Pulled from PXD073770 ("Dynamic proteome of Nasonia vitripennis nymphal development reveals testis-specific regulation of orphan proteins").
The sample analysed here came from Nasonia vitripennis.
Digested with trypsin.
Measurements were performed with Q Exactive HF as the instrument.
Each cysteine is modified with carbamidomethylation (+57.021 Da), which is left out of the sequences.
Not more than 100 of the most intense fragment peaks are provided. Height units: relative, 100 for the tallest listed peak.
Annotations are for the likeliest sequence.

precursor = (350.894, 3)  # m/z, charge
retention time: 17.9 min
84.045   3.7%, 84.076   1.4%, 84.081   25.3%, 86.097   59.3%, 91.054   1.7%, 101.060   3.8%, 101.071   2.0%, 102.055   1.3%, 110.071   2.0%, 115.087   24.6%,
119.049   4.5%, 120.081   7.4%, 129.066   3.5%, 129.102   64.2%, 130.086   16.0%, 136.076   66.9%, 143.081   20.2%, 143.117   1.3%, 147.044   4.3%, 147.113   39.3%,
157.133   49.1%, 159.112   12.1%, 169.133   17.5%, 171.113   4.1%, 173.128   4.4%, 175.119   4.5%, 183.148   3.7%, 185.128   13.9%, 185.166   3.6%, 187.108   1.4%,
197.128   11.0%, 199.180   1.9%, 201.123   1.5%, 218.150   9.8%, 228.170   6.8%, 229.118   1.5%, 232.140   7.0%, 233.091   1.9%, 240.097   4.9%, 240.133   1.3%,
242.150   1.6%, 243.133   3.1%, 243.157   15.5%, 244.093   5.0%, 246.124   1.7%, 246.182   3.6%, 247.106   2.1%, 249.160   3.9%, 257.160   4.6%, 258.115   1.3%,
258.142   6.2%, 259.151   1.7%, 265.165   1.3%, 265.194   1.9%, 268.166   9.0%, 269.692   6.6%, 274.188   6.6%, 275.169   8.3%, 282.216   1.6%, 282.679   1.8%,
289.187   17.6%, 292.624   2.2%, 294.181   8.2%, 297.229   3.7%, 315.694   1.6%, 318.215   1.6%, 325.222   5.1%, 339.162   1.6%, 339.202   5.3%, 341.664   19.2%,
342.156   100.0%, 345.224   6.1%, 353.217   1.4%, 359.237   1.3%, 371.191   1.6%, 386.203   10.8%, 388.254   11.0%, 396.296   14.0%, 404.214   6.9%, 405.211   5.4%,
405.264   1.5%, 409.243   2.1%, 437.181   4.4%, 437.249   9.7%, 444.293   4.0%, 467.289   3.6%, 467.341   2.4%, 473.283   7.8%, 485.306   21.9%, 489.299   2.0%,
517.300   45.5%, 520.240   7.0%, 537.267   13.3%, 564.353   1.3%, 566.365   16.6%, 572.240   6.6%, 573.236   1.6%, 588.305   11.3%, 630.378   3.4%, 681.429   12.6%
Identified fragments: 84.081 is K-NH3 immonium | 115.087 is a2 | 129.102 is y1-H2O | 130.086 is y1-NH3 | 143.081 is b2 | 147.113 is y1 | 201.123 is y2-NH3 | 218.150 is y2 | 242.150 is b3 | 243.157 is y5 2+ | 268.166 is int PVA | 275.169 is b6-NH3 2+ | 289.187 is y3 | 294.181 is int PVP | 325.222 is int VKP | 339.202 is int PVAA | 353.217 is b4-NH3 | 388.254 is y4 | 405.264 is y8 2+ | 485.306 is y5 | 566.365 is b6 | 681.429 is y7
Leading candidate: AAVKPVPVAAK
Probability: 99%
Molecular formula: C49H87N13O12; Monoisotopic mass: 1049.6597 Da; Bonds covered: 8 of 10; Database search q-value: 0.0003; Precursor neutral mass: 1049.660 Da